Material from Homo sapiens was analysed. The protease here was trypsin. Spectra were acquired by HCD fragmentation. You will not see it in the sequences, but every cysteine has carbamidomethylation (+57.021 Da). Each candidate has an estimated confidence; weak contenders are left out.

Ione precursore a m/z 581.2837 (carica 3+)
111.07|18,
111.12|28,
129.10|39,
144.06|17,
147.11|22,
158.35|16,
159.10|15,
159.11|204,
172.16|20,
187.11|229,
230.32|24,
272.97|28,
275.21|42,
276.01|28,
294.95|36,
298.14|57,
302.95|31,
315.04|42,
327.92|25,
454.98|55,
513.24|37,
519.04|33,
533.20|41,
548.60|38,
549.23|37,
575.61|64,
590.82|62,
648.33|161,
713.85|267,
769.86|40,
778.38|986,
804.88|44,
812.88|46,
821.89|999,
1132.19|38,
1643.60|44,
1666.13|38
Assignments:
147.11,y1 +K
275.21,y2 +K
590.82,y9^2
648.33,y10^2 +D
713.85,y11^2 +M
778.38,y12^2 +E
821.89,y13^2 +S
187.11,b2 +VS
129.10,y1-18
769.86,y12-17^2
812.88,y13-18^2
298.14,b3-18
159.11,a2
575.61,prec-17^3
Matches:
- VSEMDSERLQYEKK | 99%
PTMs: none; Chemical formula: C73H120N20O27S; Calculated monoisotopic mass: 1740.8352 Da; Share of listed intensity explained: 81%; Source protein: Liprin-beta-1 (PPFIBP1, Q86W92); Location: 214-227; Species: Homo sapiens; Neutral mass: 1740.829 Da; Residues the ladder does not order: S6-E12